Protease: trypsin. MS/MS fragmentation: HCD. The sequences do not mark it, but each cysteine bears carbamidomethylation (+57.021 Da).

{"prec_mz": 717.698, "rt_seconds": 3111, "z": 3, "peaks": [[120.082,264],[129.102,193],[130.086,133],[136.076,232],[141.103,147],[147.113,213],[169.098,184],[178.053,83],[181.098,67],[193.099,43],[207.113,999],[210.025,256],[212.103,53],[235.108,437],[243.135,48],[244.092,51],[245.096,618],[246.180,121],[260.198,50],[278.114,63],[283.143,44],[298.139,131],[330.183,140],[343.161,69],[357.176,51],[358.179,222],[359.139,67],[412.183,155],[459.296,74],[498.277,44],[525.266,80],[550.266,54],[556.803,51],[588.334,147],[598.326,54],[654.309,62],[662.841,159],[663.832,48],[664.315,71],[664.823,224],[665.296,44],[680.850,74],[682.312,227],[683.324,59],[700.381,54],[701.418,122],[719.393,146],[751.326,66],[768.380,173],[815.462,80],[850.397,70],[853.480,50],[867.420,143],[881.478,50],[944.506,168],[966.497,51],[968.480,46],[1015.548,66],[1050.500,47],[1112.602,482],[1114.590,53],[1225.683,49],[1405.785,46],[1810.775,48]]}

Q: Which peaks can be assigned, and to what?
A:
mz,ion
120.082,imm(F)
129.102,y1-18
130.086,y1-17
136.076,imm(Y)
141.103,int. PA-28
147.113,y1
169.098,int. PA
207.113,a2
212.103,int. NP
235.108,b2
243.135,int. IE
244.092,int. EN
245.096,int. PM(+15.99)
246.180,y2
278.114,int. YN
298.139,int. PAE
330.183,b3-18
343.161,int. ENV
357.176,int. ENI
358.179,int. PM(+15.99)I
359.139,int. NPM(+15.99)
412.183,int. PAEN
459.296,y4
525.266,int. PAENI
550.266,b5-18
556.803,y10(2+)
588.334,y5
654.309,int. PAENIE
664.315,b6-18
665.296,b6-17
682.312,b6
701.418,y6
815.462,y7
944.506,y8
1015.548,y9
1112.602,y10
1225.683,y11

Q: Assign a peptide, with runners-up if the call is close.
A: SFLGYNPM(+15.99)IPAENIENVVK
Estimated confidence: 99%